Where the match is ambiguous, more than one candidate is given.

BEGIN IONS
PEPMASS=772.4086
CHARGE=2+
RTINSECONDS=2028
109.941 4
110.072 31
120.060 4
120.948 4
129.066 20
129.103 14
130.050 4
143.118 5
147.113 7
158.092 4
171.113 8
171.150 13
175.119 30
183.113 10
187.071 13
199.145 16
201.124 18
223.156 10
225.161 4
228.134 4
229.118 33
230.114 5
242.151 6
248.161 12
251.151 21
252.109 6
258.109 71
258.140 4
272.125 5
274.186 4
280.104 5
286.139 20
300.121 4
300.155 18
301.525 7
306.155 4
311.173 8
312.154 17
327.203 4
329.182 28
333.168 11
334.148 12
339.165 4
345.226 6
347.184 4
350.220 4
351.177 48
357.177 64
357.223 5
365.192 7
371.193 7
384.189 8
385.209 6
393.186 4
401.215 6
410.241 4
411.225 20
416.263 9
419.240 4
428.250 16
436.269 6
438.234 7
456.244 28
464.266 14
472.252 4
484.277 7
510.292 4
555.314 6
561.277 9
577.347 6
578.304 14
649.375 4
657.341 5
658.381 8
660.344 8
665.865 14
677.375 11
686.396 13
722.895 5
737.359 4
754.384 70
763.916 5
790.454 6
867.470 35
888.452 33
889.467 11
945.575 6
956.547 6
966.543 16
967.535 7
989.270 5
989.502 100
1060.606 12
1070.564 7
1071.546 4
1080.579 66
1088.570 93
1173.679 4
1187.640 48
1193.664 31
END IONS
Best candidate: no reliable match
Neutral mass: 1542.803 Da

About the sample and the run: The sample was prepared from Streptomyces peucetius subsp. caesius. enzyme=trypsin. Instrument used: Q Exactive HF. Fragmentation used: HCD.